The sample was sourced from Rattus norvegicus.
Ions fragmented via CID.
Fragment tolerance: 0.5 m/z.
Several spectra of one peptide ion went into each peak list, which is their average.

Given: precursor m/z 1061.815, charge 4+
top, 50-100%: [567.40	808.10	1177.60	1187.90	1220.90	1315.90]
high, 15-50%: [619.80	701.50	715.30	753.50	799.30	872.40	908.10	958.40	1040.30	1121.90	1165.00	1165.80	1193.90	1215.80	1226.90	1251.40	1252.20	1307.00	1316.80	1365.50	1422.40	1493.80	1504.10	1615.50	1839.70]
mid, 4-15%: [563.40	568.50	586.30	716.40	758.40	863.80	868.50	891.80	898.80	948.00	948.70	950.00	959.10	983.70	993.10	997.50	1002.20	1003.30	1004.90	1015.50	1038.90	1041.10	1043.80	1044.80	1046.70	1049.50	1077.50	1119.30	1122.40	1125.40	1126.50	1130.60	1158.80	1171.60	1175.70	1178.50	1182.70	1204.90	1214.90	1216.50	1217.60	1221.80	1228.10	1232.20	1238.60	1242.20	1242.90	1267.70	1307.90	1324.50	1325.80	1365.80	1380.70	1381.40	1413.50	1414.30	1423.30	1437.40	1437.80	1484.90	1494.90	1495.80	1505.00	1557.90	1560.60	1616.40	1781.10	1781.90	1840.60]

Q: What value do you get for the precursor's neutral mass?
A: 4243.231 Da, which is the difference m/z − 1.00728 multiplied by 4.

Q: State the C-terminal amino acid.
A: R, that is, arginine.

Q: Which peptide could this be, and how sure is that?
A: NRWEEPGQQLYNVEATSYALLALLLLKDFDSVPPVVR 99%

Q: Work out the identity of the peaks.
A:
b9²⁺	563.40
y5	567.40
y5 iso1	568.50
b4	586.30
b10²⁺	619.80
b11²⁺	701.50
b5	715.30
b5 iso1	716.40
y7	753.50
b12²⁺	758.40
b13²⁺	808.10
y8	868.50
b14²⁺	872.40
y16²⁺	891.80
b15²⁺	908.10
y17²⁺	948.00
b16²⁺	958.40
b8 or y9-H2O	997.50
b17²⁺	1002.20
y18²⁺	1004.90
y9	1015.50
y19²⁺	1040.30
b28³⁺ or y29-H2O³⁺	1077.50
b19²⁺	1119.30
y20²⁺	1121.90
b9	1125.40
y10	1130.60
y21²⁺ or b30³⁺	1165.00
b20²⁺	1175.70
y32³⁺	1177.60
b31³⁺	1193.90
y22²⁺	1215.80
b32³⁺	1226.90
b21²⁺	1232.20
b10	1238.60
y23-H2O²⁺	1242.20
y23²⁺	1251.40
b22²⁺	1267.70
y24²⁺	1315.90
b23²⁺ or b35³⁺	1324.50
y25²⁺	1365.50
b24²⁺	1380.70
y26-H2O²⁺	1413.50
y26²⁺	1422.40
b25²⁺	1437.40
b26²⁺	1493.80
y27²⁺	1504.10
b27²⁺	1557.90
y28²⁺	1560.60
b28²⁺ or y29-H2O²⁺	1615.50
b31-H2O²⁺	1781.10
b32²⁺	1839.70

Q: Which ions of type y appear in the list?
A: y5, y7, y8, y9, y10, y16, y17, y18, y19, y20, y22, y23, y24, y25, y26, y27, y28 and y32.

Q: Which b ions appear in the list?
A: b4, b5, b9, b10, b11, b12, b13, b14, b15, b16, b17, b19, b20, b21, b22, b24, b25, b26, b27, b31 and b32.

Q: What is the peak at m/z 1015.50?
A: The peak at m/z 1015.50 is assigned to y9, which represents the last 9 residues (FDSVPPVVR), charge 1+.

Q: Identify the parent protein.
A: Complement C3 (C3, P01026), residues 1218 to 1254.